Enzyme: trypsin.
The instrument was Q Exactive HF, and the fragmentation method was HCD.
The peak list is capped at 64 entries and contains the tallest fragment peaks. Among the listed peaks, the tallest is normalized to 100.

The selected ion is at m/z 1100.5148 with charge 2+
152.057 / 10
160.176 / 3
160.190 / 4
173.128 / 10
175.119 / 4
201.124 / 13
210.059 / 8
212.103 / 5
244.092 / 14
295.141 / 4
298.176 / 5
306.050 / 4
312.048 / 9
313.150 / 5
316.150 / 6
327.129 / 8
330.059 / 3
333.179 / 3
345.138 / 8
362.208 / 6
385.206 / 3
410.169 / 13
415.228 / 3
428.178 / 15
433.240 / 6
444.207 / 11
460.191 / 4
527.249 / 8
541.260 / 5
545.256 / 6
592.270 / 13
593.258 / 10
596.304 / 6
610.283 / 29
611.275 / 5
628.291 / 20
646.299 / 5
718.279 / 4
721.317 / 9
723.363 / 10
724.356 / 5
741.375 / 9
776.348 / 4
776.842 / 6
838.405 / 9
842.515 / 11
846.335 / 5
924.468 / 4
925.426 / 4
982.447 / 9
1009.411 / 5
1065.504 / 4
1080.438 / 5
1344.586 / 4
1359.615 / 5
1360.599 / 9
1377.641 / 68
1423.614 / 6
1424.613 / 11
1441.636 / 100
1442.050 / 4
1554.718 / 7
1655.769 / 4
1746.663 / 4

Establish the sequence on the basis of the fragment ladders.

The precursor ion (m/z 1100.5148, charge 2+) has a neutral mass of 2199.015 Da.

y series, C-terminal residue first, counted from water plus a proton (19.018):
y(n) 362.208: +343.190 = residues left unassigned
y(n) 433.240: +71.032 = A
y(n) 596.304: +163.064 = Y
y(n) 724.356: +128.052 = Q
y(n) 838.405: +114.049 = N
y(n) 925.426: +87.021 = S
y(n) 982.447: +57.021 = G
y(n) 1344.586: +362.139 = residues left unassigned
y(n) 1441.636: +97.050 = P
y(n) 1554.718: +113.082 = L/I
y(n) 1655.769: +101.051 = T
From the last y ion up to MH+: 544.25 = residues left unassigned

b fragments, read from the N-terminus, starting with one proton (1.007):
b2 201.124: +200.117 = a gap (could be L/I + S, or T + V, in either order)
b3 316.150: +115.026 = D
b4 444.207: +128.057 = Q
b5 545.256: +101.049 = T
b6 646.299: +101.043 = T

Result: [200.117]DQTTLP[362.139]GSNQYA[343.190], incomplete where a mass is shown. L is written for L/I.

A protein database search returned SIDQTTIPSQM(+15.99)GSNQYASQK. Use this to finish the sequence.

SI weighs 200.116, for the gap of 200.117.
SQM(+15.99) weighs 362.126, for the gap of 362.139.
SQK weighs 343.186, for the gap of 343.190.
Its calculated mass is 2199.011 Da, and the precursor gives 2199.015.

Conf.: 0.99
Fragment assignments:
- 173.128: a2
- 201.124: b2
- 244.092: int. DQ
- 295.141: int. PSQ-H2O
- 298.176: int. IPS
- 313.150: int. PSQ
- 316.150: b3
- 327.129: int. DQT-H2O
- 345.138: int. DQT
- 362.208: y3
- 415.228: y4-H2O
- 433.240: y4
- 444.207: b4
- 527.249: b5-H2O
- 545.256: b5
- 596.304: y5
- 628.291: b6-H2O
- 646.299: b6
- 721.317: y13 2+
- 724.356: y6
- 741.375: b7-H2O
- 838.405: y7
- 925.426: y8
- 982.447: y9
- 1344.586: y12
- 1377.641: y13-CH4SO
- 1423.614: y13-H2O
- 1424.613: y13-NH3
- 1441.636: y13
- 1554.718: y14
- 1655.769: y15